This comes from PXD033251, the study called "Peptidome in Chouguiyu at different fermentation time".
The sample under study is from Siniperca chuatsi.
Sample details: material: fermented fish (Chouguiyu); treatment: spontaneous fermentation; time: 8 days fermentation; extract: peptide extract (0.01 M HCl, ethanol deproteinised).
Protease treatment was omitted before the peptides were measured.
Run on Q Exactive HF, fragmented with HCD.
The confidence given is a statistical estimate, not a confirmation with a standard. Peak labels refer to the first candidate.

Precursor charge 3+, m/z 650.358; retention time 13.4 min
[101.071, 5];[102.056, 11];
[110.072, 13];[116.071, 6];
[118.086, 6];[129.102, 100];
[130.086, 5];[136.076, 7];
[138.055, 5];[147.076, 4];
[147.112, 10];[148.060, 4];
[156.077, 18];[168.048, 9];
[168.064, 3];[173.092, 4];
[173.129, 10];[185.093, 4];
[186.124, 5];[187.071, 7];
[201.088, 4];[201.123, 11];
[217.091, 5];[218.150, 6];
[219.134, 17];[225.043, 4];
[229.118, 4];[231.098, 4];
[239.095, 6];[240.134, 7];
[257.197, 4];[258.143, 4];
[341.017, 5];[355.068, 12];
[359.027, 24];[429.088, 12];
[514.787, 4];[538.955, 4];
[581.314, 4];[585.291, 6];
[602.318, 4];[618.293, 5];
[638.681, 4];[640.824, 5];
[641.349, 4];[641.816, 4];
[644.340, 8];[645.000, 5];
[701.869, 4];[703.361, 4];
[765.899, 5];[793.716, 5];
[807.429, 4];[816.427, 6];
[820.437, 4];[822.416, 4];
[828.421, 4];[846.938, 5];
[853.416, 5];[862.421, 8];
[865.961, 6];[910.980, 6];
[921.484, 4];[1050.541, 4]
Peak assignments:
y1	118.086
y2	219.134
y8	820.437
y9	921.484
y10	1050.541
y17^2	846.938
y18^2	910.980
b2	257.197
b2^2	129.102
b10^2	514.787
b14^2	701.869
b15^2	765.899
b16^2	816.427
b17^2	865.961
y2-18	201.123
b16-18^2	807.429
p-18^3	644.340
imm(E)	102.056
Ranked matches:
#1 KKEGGKATVETDTGKTVTV | 99%
Explained intensity: 42%; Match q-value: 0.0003; Neutral mass: 1948.052 Da; Residues the ladder does not order: E3-V9, D12-G14